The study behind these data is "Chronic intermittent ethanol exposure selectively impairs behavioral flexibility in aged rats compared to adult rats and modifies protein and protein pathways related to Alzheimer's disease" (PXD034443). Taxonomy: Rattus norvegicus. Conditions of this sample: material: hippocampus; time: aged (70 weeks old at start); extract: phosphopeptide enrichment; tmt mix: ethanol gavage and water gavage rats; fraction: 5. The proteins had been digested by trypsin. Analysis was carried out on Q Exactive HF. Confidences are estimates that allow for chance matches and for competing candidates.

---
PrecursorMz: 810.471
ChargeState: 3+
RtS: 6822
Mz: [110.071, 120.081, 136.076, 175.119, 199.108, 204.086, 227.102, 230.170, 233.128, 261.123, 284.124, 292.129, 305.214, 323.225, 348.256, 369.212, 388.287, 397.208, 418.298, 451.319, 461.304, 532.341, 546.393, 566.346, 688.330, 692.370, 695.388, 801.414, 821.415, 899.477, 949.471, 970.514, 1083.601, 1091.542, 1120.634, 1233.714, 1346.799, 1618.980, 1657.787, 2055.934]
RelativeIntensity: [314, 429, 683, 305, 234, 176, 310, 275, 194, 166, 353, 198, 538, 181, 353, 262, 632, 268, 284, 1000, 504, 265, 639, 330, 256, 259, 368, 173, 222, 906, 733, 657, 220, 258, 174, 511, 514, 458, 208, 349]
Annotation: 120.081 = Imm-F | 136.076 = Imm-Y | 199.108 = internal PE-CO | 227.102 = internal PE | 284.124 = internal PEG | 292.129 = internal YQ | 305.214 = whole tag | 397.208 = internal PEGL | 451.319 = y_1 | 546.393 = b_2 | 566.346 = y_2 | 688.330 = internal PEGLYQ | 695.388 = y_3 | 899.477 = y_5 | 970.514 = y_6 | 1083.601 = y_7 | 1233.714 = b_8 | 1346.799 = b_9
Putative peptide: LK(tmtpro)PEGLYQLLAGFEDK(tmtpro) 99%
Mods: a TMTpro tag on K2 and a TMTpro tag on K16
Backbone bonds with an ion: 8 of 15
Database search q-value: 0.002
Protein: Inosine triphosphate pyrophosphatase (Itpa, D3ZW55)
Protein's organism: Rattus norvegicus
Precursor neutral mass: 2428.391 Da